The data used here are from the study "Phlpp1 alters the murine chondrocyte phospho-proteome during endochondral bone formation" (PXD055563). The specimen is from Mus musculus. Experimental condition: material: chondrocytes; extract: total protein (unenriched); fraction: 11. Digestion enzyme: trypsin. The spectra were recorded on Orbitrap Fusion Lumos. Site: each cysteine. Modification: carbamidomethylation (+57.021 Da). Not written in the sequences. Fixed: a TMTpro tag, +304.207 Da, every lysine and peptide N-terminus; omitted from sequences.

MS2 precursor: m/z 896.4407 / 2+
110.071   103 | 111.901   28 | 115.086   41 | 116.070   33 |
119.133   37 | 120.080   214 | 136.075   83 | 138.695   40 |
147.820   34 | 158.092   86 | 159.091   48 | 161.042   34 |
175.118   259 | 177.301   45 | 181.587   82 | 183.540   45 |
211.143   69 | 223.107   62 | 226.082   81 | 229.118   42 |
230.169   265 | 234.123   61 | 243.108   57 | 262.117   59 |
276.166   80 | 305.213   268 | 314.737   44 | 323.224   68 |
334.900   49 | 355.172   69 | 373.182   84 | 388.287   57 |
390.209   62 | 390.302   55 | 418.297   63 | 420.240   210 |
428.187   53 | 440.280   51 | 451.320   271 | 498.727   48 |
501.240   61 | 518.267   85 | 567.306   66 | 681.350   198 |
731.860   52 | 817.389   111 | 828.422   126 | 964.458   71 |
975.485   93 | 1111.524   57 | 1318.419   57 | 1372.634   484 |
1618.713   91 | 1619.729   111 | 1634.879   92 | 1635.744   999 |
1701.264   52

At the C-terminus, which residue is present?
Arginine (R)

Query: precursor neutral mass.
Neutral mass: 1790.867 Da; formula: (m/z − 1.00728) × 2.

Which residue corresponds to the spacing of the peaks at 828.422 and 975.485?
The gap comes to 147.063. The residue that fits is phenylalanine (F), residue mass 147.068.

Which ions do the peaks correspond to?
imm(F) (120.080), y1-NH3 (158.092), y1 (175.118), y2 (276.166), intact tag (305.213), y3-NH3 (373.182), y3 (390.209), b1 (420.240), int. GQNQ (428.187), y4-NH3 (501.240), y4 (518.267), b2 (567.306), b3 (681.350), y7 (817.389), b4 (828.422), y8 (964.458), b5 (975.485), y9 (1111.524), y11 (1372.634)

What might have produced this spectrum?
DFNFFGQNQNTR 99%

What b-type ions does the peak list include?
b1, b2, b3, b4 and b5.

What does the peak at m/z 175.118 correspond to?
m/z 175.118 is identified as y1, representing the last residue (R), charge 1+.

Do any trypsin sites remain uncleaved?
No missed cleavages.

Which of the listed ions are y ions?
y1, y2, y3, y4, y7, y8, y9 and y11.